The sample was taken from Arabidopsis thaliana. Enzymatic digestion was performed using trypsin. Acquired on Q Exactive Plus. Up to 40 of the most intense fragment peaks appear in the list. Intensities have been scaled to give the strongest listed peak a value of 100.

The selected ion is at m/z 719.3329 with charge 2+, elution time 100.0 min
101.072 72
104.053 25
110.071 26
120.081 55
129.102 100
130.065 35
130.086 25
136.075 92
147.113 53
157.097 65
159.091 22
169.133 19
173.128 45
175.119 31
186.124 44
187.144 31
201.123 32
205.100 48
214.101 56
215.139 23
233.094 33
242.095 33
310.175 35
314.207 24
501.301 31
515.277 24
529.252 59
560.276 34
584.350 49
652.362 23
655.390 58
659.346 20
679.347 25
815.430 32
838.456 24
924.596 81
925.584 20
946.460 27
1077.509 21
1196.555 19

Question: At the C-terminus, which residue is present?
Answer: Lysine, symbol K.

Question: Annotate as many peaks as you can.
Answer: 147.113 is y1 +K, 310.175 is y2 +Y, 652.362 is y5 +QTI, 815.430 is y6 +Y, 946.460 is y7 +M, 1077.509 is y8 +M, 233.094 is b2 +TM, 129.102 is y1-H2O, 130.086 is y1-NH3, 205.100 is a2, 101.072 is immonium Q, 104.053 is immonium M, 136.075 is immonium Y

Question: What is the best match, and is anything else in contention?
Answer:
#1 TMQMMYQTIYK, probability 99%

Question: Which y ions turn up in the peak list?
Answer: y1, y2, y5, y6, y7 and y8.

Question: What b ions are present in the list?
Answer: b2.

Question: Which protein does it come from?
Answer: Phospholipase D gamma 1 (PLDGAMMA1, Q9T053), residues 633 to 643; it is shared, with other genes numbering 13.

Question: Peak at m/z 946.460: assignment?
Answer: m/z 946.460 represents y7, namely the last 7 residues (MYQTIYK), charge 1+.